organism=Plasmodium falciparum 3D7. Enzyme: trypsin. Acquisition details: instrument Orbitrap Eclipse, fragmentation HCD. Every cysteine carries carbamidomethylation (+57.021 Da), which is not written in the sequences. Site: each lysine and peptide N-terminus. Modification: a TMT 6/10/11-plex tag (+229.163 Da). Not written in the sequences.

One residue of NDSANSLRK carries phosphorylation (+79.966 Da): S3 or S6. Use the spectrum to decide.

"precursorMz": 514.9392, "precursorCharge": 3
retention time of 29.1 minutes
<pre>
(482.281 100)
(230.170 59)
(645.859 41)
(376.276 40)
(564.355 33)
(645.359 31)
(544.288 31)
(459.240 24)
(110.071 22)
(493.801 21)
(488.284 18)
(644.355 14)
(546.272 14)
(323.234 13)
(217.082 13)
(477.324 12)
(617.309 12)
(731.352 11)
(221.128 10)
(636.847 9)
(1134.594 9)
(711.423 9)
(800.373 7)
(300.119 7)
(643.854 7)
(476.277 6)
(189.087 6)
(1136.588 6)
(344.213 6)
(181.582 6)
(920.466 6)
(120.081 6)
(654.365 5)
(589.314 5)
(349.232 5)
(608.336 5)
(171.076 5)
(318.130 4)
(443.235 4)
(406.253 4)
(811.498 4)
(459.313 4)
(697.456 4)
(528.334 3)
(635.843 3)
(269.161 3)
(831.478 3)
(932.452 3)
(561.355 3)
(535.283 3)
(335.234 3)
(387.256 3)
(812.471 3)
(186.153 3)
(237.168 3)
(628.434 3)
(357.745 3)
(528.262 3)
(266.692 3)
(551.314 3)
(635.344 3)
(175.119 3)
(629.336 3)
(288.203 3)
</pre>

Take b3 at 546.272, b4 at 617.309 and b5 at 731.352: this evidence fits S6 and not S3. The position is S6, as in NDSANS(ph)LRK.

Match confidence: 99%
Peak annotations: 482.281 = parent-H3PO4+++, 230.170 = intact tag, 376.276 = y1, 459.240 = b2, 493.801 = y7-H3PO4++, 546.272 = b3, 323.234 = y3++, 617.309 = b4, 731.352 = b5, 800.373 = b6-H3PO4, 344.213 = b1, 589.314 = a4, 535.283 = b8-H3PO4++, 628.434 = y3-NH3, 357.745 = y4-H3PO4++, 528.262 = b3-H2O, 266.692 = y2++, 551.314 = y8-H3PO4++